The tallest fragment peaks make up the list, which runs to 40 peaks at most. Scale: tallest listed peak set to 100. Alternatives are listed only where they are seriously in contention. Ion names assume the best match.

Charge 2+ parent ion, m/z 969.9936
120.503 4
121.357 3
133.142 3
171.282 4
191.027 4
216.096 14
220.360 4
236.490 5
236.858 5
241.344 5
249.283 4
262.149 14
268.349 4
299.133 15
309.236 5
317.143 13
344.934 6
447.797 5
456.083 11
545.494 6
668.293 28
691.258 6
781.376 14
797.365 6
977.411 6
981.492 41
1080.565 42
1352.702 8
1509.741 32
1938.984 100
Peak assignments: {"y2 +SR": 262.149, "y6": 668.293, "y7 +L": 781.376, "y9 +SI": 981.492, "y10 +V": 1080.565, "y14": 1509.741, "b2 +SQ": 216.096, "b3 +T": 317.143, "b3-H2O": 299.133}
Hits:
1) SQTITDNVVSILGSFDSR [0.90]
Modifications: none
Error: +1.7 ppm
Matched intensity: 51%
Cleavages seen: 8 of 17
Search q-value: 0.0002
Measured neutral mass: 1937.973 Da
Order taken from the database: S1-Q2, T5-V8, S10-I11, G13-D16, S17-R18

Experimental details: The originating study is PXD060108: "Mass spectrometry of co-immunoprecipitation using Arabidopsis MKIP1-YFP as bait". This one is from Arabidopsis thaliana. Sample conditions: strain: Col-0; extract: anti-YFP co-immunoprecipitate. Enzyme: trypsin. Source instrument: Q Exactive. These are deconvoluted peaks, so an ion of higher charge, the precursor included, can appear at its 1+ m/z.